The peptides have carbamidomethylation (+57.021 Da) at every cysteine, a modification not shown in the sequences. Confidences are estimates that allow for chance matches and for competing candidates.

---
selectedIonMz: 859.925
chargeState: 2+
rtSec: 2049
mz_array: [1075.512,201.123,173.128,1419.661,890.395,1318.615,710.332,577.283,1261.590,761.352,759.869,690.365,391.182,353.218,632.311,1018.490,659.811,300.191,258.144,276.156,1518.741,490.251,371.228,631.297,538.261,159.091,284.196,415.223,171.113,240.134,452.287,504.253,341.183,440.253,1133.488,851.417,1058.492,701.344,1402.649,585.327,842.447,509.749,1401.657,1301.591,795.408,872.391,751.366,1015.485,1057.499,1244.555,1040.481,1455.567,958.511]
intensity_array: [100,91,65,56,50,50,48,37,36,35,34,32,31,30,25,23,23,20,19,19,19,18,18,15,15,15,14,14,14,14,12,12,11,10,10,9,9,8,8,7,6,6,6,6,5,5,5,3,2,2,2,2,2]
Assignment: TVVTGWGKEEQNSQR (99%)
PTMs: none | Elemental formula: C72H115N23O26 | Intensity explained: 74% | Bond coverage: 10 of 14 | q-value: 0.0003 | Protein match: Vitamin K-dependent protein C (proc, A0A1S3LUK3) | Residues: 319-333 | Organism: Salmo salar | Measured neutral mass: 1717.835 Da | Order taken from the database: T1-V2, N12-R15
Ions assigned:
immonium W	159.091
a2	173.128
b2	201.123
internal KE-H2O	240.134
internal KE	258.144
b3	300.191
b5-H2O	440.253
y4	504.253
y8²⁺	509.749
y9²⁺	538.261
y10²⁺	631.297
y5	632.311
y11²⁺	659.811
y12²⁺	710.332
y13²⁺	759.869
y6	761.352
parent-NH3²⁺	851.417
y7-H2O	872.391
y7	890.395
y8	1018.490
y9-H2O	1057.499
y9-NH3	1058.492
y9	1075.512
y10-NH3	1244.555
y10	1261.590
y11-NH3	1301.591
y11	1318.615
y12-H2O	1401.657
y12-H2O iso1	1402.649
y12	1419.661
y13	1518.741

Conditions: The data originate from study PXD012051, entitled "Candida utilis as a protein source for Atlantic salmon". Species of origin: Salmo salar. The protease here was trypsin. Mass spectrometer used: Q Exactive.